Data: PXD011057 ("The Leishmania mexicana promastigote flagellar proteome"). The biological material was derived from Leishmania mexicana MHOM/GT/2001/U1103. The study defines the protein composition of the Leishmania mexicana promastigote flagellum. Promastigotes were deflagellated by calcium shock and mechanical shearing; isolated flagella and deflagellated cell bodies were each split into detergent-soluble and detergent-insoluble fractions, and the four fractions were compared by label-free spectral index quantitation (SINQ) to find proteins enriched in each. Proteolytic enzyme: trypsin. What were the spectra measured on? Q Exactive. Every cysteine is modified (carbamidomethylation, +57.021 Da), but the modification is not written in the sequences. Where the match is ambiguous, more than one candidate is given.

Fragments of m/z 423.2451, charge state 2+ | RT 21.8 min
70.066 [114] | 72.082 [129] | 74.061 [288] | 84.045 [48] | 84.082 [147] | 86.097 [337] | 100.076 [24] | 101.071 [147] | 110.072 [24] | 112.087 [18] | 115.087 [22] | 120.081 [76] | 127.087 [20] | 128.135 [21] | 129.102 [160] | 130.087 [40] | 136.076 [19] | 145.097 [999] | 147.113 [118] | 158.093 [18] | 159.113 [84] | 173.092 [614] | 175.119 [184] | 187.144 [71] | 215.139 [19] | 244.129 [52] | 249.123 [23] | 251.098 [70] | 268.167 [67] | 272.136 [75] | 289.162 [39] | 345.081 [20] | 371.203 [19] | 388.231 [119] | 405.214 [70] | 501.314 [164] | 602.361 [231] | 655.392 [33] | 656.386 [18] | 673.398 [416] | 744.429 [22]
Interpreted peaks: y1 +R at 175.12, y2 +N at 289.16, y3 +V at 388.23, y4 +L at 501.31, y5 +T at 602.36, y6 +A at 673.40, y7 +A at 744.43, b2 +TA at 173.09, b3 +A at 244.13, y1-NH3 at 158.09, y2-NH3 at 272.14, y3-NH3 at 371.20, y6-H2O at 655.39, a1 at 74.06, a2 at 145.10, TL-CO internal at 187.14, TL internal at 215.14, imm V at 72.08, imm L/I at 86.10, imm R-NH3 at 112.09
Call: TAATLVNR
Certainty: 0.99
PTMs: none | Chemical formula: C35H64N12O12 | Precursor mass error: -1.2 ppm | Explained intensity: 74% | Precursor neutral mass: 844.476 Da | Order not fixed by the main ion series: none